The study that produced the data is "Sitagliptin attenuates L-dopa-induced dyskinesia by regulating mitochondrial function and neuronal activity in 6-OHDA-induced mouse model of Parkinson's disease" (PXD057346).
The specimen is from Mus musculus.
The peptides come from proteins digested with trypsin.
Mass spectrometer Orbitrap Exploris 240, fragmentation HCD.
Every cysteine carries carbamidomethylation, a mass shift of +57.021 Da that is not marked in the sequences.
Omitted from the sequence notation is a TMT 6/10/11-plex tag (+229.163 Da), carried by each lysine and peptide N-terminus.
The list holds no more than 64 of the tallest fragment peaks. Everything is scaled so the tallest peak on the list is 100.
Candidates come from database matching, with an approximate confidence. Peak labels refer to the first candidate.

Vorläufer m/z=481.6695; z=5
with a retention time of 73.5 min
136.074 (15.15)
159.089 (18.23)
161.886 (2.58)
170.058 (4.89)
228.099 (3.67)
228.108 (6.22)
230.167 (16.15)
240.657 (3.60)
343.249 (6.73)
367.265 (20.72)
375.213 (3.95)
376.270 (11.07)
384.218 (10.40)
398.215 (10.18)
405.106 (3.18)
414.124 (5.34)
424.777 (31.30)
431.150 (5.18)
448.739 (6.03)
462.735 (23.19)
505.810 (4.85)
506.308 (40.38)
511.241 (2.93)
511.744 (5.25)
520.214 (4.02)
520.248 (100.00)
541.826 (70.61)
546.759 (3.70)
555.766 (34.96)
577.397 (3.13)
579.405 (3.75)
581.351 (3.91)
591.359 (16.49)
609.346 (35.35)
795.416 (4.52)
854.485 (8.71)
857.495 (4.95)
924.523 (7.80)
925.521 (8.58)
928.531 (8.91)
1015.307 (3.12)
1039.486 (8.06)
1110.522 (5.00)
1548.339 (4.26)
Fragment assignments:
immonium Y	136.074
immonium W	159.089
intact tag	230.167
b2^2+	240.657
b1	343.249
y2^2+	367.265
y1	376.270
b4^2+	398.215
y3^2+	424.777
WED internal	431.150
b5^2+	462.735
y4^2+	506.308
b6-18^2+	511.241
b6^2+	520.248
y5^2+	541.826
b7-18^2+	546.759
b7^2+	555.766
a3	581.351
y6^2+	591.359
b3	609.346
b4	795.416
b6	1039.486
b7	1110.522
Matches: {"LHEWEDALVAYDKK": 0.99}
Modified residues: only the fixed ones
Chemical formula: C103[13C]12H177N22[15N]3O30
Calculated mass: 2403.3407 Da
Intensity explained: 81%
Bond coverage: 13 of 13
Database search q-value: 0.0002
Protein: Serine/threonine-protein kinase mTOR (Mtor, Q9JLN9)
Location: 1453-1466
Taxon: Mus musculus
Precursor neutral mass: 2403.311 Da
Order not shown by the fragments: none